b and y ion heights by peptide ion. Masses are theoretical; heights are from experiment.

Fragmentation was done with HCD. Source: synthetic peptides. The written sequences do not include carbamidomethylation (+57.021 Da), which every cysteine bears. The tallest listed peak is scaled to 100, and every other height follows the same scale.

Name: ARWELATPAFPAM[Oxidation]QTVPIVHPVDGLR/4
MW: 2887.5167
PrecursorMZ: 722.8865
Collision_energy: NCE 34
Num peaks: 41
175.119 13 y(1)
280.164 6 y(5)(2+)
288.203 2 y(2)
298.171 11 y(8)(3+)
328.690 9 y(6)(2+)
345.224 40 y(3)
397.219 17 y(7)(2+)
414.722 6 b(7)(2+)
446.754 5 y(8)(2+)
460.251 7 y(4)
463.248 12 b(8)(2+)
498.767 7 b(9)(2+)
503.296 2 y(9)(2+)
526.620 6 y(14)(3+)
543.267 6 b(4)
551.822 51 y(10)(2+)
559.320 6 y(5)
572.301 4 b(10)(2+)
582.650 52 y(16)(3+)
601.356 10 y(11)(2+)
620.827 5 b(11)(2+)
631.673 8 y(17)(3+)
651.880 5 y(12)(2+)
656.373 100 y(6)
687.703 3 y(19)(3+)
715.909 6 y(13)(2+)
727.389 11 b(6)
777.409 5 b(21)(3+)
789.427 9 y(14)(2+)
793.432 33 y(7)
810.431 16 b(22)(3+)
824.946 5 y(15)(2+)
828.436 46 b(7)
873.472 18 y(16)(2+)
892.500 12 y(8)
996.526 50 b(9)
1102.637 75 y(10)
1143.595 49 b(10)
1201.705 6 y(11)
1302.753 6 y(12)
1311.684 4 b(12)

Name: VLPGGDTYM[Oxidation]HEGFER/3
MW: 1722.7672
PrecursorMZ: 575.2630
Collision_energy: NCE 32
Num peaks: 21
175.119 21 y(1)
213.160 27 b(2)
226.119 13 y(3)(2+)
304.162 5 y(2)
387.680 9 y(6)(2+)
451.230 3 y(3)
461.198 6 y(7)(2+)
508.251 35 y(4)
542.729 5 y(8)(2+)
593.253 18 y(9)(2+)
637.294 24 y(5)
650.767 5 y(10)(2+)
679.278 19 y(11)(2+)
707.788 77 y(12)(2+)
756.315 100 y(13)(2+)
774.353 27 y(6)
812.857 1 y(14)(2+)
921.388 6 y(7)
1084.452 3 y(8)
1185.499 3 y(9)
1414.569 2 y(12)

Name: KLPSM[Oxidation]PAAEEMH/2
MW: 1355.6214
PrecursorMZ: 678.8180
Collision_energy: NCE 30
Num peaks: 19
156.077 100 y(1)
242.186 12 b(2)
287.117 13 y(2)
392.668 3 y(7)(2+)
416.160 4 y(3)
466.186 7 y(8)(2+)
545.202 5 y(4)
558.228 94 y(10)(2+)
573.307 3 b(5)
614.770 13 y(11)(2+)
616.240 5 y(5)
741.396 2 b(7)
784.329 44 y(7)
931.365 5 y(8)
1018.397 6 y(9)
1070.519 7 b(10)
1115.450 25 y(10)
1201.559 13 b(11)
1228.534 3 y(11)

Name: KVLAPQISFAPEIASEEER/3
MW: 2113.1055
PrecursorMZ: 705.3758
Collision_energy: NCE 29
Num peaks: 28
175.119 22 y(1)
304.162 11 y(2)
319.205 7 b(6)(2+)
341.255 5 b(3)
375.747 4 b(7)(2+)
412.292 30 b(4)
419.263 12 b(8)(2+)
433.204 9 y(3)
492.797 8 b(9)(2+)
528.316 7 b(10)(2+)
530.251 93 y(9)(2+)
562.247 9 y(4)
565.770 7 y(10)(2+)
637.403 20 b(6)
641.364 2 b(12)(2+)
649.279 54 y(5)
720.316 70 y(6)
750.487 11 b(7)
833.400 41 y(7)
837.519 12 b(8)
962.443 18 y(8)
984.588 20 b(9)
993.513 5 y(18)(2+)
1055.625 42 b(10)
1059.495 100 y(9)
1130.532 12 y(10)
1277.601 3 y(11)
1281.720 7 b(12)

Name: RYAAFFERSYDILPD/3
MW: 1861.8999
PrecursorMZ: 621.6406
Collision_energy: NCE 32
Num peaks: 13
134.045 1 y(1)
231.098 98 y(2)
344.182 2 y(3)
462.246 1 b(4)
521.267 1 b(8)(2+)
564.783 1 b(9)(2+)
609.314 1 b(5)
646.315 1 b(10)(2+)
703.828 100 b(11)(2+)
756.383 1 b(6)
760.370 49 b(12)(2+)
816.912 48 b(13)(2+)
885.425 2 b(7)

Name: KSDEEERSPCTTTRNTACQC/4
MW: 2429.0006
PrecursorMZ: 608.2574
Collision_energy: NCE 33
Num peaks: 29
179.048 100 y(1)
216.134 4 b(2)
307.107 8 y(2)
331.161 5 b(3)
437.699 2 b(7)(2+)
460.204 1 b(4)
467.138 4 y(3)
481.215 3 b(8)(2+)
529.741 1 b(9)(2+)
559.921 2 b(14)(3+)
589.246 2 b(5)
597.936 4 b(15)(3+)
609.756 3 b(10)(2+)
631.618 29 b(16)(3+)
655.297 74 b(17)(3+)
660.280 3 b(11)(2+)
708.641 63 b(18)(3+)
710.804 1 b(12)(2+)
718.289 1 b(6)
751.327 21 b(19)(3+)
761.328 1 b(13)(2+)
839.378 1 b(14)(2+)
874.390 1 b(7)
896.400 3 b(15)(2+)
946.924 2 b(16)(2+)
961.422 2 b(8)
982.442 7 b(17)(2+)
985.909 2 y(16)(2+)
1062.458 8 b(18)(2+)

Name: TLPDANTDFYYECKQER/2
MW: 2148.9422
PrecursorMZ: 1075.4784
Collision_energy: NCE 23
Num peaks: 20
175.119 2 y(1)
215.139 1 b(2)
432.220 1 y(3)
498.256 1 b(5)
560.315 1 y(4)
720.346 3 y(5)
826.854 1 y(12)(2+)
828.373 3 b(8)
849.388 1 y(6)
862.373 13 y(13)(2+)
968.413 100 y(15)(2+)
975.442 1 b(9)
1012.452 4 y(7)
1024.955 1 y(16)(2+)
1138.505 1 b(10)
1175.515 3 y(8)
1322.583 4 y(9)
1437.610 1 y(10)
1538.658 1 y(11)
1935.818 1 y(15)

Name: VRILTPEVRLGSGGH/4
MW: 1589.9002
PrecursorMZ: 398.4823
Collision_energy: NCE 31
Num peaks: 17
156.077 100 y(1)
213.098 3 y(2)
256.177 17 b(2)
270.120 3 y(3)
292.200 7 b(5)(2+)
336.846 36 y(10)(3+)
342.183 3 y(7)(2+)
369.261 20 b(3)
391.717 26 y(8)(2+)
414.173 4 y(5)
456.238 34 y(9)(2+)
482.345 41 b(4)
504.765 63 y(10)(2+)
583.393 11 b(5)
683.358 3 y(7)
782.427 5 y(8)
911.469 4 y(9)

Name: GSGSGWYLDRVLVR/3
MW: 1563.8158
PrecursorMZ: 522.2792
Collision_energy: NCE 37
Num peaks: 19
145.061 24 b(2)
175.119 32 y(1)
202.082 2 b(3)
274.187 4 y(2)
289.114 2 b(4)
321.724 37 y(5)(2+)
346.136 1 b(5)
379.238 6 y(6)(2+)
387.271 6 y(3)
435.780 21 y(7)(2+)
486.340 9 y(4)
517.311 78 y(8)(2+)
610.351 36 y(9)(2+)
638.862 84 y(10)(2+)
642.441 4 y(5)
682.378 47 y(11)(2+)
710.888 100 y(12)(2+)
754.404 1 y(13)(2+)
1033.615 1 y(8)

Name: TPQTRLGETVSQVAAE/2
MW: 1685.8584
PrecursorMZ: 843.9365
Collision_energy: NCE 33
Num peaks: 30
148.060 49 y(1)
199.108 10 b(2)
219.098 48 y(2)
290.135 17 y(3)
327.166 9 b(3)
389.203 11 y(4)
428.214 5 b(4)
442.235 23 b(8)(2+)
492.759 45 b(9)(2+)
517.262 3 y(5)
542.293 54 b(10)(2+)
584.315 23 b(5)
585.809 46 b(11)(2+)
649.839 100 b(12)(2+)
697.399 14 b(6)
699.373 39 b(13)(2+)
703.362 2 y(7)
734.891 10 b(14)(2+)
754.421 11 b(7)
770.410 4 b(15)(2+)
883.463 43 b(8)
984.511 40 b(9)
1083.579 63 b(10)
1170.611 39 b(11)
1259.659 3 y(12)
1298.670 58 b(12)
1360.707 3 y(13)
1397.738 17 b(13)
1468.775 8 b(14)
1488.765 2 y(14)

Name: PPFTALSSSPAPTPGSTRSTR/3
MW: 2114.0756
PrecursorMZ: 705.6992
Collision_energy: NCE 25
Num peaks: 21
175.119 13 y(1)
195.113 10 b(2)
342.181 16 b(3)
431.230 16 y(8)(2+)
443.229 14 b(4)
514.266 25 b(5)
530.281 35 y(10)(2+)
614.326 50 y(12)(2+)
627.350 12 b(6)
657.842 32 y(13)(2+)
701.358 43 y(14)(2+)
714.382 13 b(7)
744.874 100 y(15)(2+)
801.414 66 b(8)
801.416 66 y(16)(2+)
836.934 42 y(17)(2+)
887.458 57 y(18)(2+)
888.446 36 b(9)
960.992 44 y(19)(2+)
1009.519 52 y(20)(2+)
1056.536 18 b(11)